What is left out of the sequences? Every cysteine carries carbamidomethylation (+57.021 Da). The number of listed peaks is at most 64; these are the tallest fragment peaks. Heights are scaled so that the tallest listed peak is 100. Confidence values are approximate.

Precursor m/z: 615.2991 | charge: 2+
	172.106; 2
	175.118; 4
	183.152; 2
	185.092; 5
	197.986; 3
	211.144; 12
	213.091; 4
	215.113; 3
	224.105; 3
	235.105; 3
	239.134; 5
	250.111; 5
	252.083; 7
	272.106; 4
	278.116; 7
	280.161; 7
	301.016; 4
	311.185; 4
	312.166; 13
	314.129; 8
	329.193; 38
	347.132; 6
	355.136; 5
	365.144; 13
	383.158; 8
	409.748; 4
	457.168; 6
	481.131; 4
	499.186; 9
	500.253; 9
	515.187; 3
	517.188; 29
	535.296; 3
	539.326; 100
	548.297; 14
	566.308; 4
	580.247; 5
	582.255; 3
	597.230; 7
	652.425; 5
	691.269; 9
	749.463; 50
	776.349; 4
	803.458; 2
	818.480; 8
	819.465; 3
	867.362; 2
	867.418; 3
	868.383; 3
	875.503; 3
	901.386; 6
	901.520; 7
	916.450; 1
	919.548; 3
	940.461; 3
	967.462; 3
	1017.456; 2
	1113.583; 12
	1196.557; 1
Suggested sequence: DPTS(ph)PIPIPGR
Estimated confidence: 99%
Theoretical neutral mass: 1228.5853 Da
Precursor mass error: -1.3 ppm
Intensity explained: 58%
Backbone bonds with an ion: 7 of 10
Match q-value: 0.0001
Order not fixed by the main ion series: D1-P2, P7-I8, P9-G10
Interpreted peaks: 175.118 y1; 185.092 a2; 211.144 internal PI; 213.091 b2; 215.113 y2-NH3; 312.166 y3-NH3; 314.129 b3; 329.193 y3; 383.158 b4-H3PO4; 409.748 y8-H3PO4 2+; 481.131 b4; 500.253 y9-H2O 2+; 539.326 y5; 566.308 parent-H3PO4 2+; 652.425 y6; 691.269 b6; 749.463 y7; 818.480 y8-H3PO4; 916.450 y8; 919.548 y9-H3PO4

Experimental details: Sample details: organism: Physcomitrella patens. Protein digestion was performed with trypsin. The mass spectrometer was TripleTOF 5600.